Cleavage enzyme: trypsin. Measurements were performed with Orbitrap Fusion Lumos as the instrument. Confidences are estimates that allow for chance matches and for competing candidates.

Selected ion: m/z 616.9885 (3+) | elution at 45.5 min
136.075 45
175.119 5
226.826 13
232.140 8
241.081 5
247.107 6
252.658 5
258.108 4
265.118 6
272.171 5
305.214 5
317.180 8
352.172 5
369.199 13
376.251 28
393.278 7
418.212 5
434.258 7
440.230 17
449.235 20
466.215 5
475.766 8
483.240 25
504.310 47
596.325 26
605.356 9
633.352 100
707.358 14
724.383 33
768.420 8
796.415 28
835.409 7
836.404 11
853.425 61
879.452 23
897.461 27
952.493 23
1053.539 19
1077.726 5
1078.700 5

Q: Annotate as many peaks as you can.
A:
- y(1) +R, 175.119
- y(2) +G, 232.140
- y(3) +H, 369.199
- y(4) +N, 483.240
- y(5) +L, 596.325
- y(6) +Q, 724.383
- y(7) +E, 853.425
- y(8) +V, 952.493
- y(9) +T, 1053.539
- b(1) +[+304.2071]-A, 376.251
- b(2) +Q, 504.310
- b(3) +E, 633.352
- b(4) +Y, 796.415
- b(5) +T, 897.461
- y(3)-NH3, 352.172
- y(4)-NH3, 466.215
- y(6)-NH3, 707.358
- y(7)-H2O, 835.409
- y(7)-NH3, 836.404
- y(7)-H2O²⁺, 418.212
- b(5)-H2O, 879.452
- a(3), 605.356
- a(4), 768.420
- internal-YT-H2O, 247.107
- internal-QE, 258.108
- internal-YT, 265.118
- Imm-Y, 136.075
- whole tag, 305.214

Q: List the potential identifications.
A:
1. [+304.2071]-AQEYTVEQLNHGR	0.99

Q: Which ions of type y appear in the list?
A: y1, y2, y3, y4, y5, y6, y7, y8 and y9.

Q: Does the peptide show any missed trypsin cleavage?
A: None present.